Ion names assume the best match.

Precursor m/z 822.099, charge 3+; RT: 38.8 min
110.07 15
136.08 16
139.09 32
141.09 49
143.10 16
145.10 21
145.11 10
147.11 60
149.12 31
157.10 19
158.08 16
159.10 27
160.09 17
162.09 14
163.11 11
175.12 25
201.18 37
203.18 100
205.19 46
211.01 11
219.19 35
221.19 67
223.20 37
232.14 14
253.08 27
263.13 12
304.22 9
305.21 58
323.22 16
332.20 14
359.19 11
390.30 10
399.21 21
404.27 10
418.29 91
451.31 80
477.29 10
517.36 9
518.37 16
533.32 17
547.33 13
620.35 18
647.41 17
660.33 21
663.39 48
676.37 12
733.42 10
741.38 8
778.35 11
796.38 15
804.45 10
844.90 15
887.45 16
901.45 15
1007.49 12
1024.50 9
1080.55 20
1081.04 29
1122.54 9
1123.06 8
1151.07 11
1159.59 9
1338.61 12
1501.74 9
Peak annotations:
451.31,y1 +K(itraq8)
663.39,y3 +PD
332.20,y3²⁺
418.29,b1 +(itraq8)-L
547.33,b2 +E
676.37,b3 +E
660.33,b8²⁺
796.38,b12²⁺
844.90,b13²⁺ +P
901.45,b14²⁺ +L
1007.49,b16²⁺ +PD
390.30,a1
Ranked matches:
1) (itraq8)-LEEGWREDAGSGPLPDK(itraq8) (75%)

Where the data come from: Sample from Penaeus vannamei. Conditions of this sample: material: hepatopancreas; treatment: white spot syndrome virus infection; time: 12 h post infection. Proteolytic enzyme: trypsin. The experiment used Q Exactive HF as its mass spectrometer.